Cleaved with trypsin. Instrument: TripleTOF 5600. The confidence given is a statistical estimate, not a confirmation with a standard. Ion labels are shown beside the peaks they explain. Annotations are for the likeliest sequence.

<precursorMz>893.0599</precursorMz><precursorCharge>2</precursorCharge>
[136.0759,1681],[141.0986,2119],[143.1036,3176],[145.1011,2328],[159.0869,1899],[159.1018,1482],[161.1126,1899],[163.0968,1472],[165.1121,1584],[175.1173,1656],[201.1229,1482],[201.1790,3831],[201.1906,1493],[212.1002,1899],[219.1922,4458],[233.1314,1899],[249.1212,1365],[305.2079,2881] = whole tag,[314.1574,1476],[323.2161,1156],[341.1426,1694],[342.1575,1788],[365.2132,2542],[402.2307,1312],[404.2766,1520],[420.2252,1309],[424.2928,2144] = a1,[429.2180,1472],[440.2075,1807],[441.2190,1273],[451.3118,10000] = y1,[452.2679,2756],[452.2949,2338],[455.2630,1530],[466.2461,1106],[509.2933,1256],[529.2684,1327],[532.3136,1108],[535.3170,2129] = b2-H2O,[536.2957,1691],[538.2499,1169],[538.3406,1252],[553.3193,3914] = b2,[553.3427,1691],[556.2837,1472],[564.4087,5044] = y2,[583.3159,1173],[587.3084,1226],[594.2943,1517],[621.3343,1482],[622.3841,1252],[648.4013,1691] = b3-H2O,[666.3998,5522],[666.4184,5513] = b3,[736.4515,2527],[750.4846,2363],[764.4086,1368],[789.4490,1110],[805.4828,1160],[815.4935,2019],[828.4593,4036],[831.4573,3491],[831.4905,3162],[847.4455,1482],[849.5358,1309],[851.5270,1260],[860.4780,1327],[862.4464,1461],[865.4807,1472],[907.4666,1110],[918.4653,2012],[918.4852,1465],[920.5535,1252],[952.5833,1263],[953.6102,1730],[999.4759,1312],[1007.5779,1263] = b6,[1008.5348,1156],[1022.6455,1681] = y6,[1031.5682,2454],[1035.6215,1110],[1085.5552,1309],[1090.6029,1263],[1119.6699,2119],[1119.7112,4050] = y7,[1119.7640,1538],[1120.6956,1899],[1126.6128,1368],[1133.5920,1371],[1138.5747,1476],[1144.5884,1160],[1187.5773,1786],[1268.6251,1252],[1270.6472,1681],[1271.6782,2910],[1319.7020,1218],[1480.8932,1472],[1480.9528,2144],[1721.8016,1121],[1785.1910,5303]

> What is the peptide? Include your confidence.
1) (+304.21)-FTLPPFLTLK(+304.21) | 98%

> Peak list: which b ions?
b2, b3 and b6.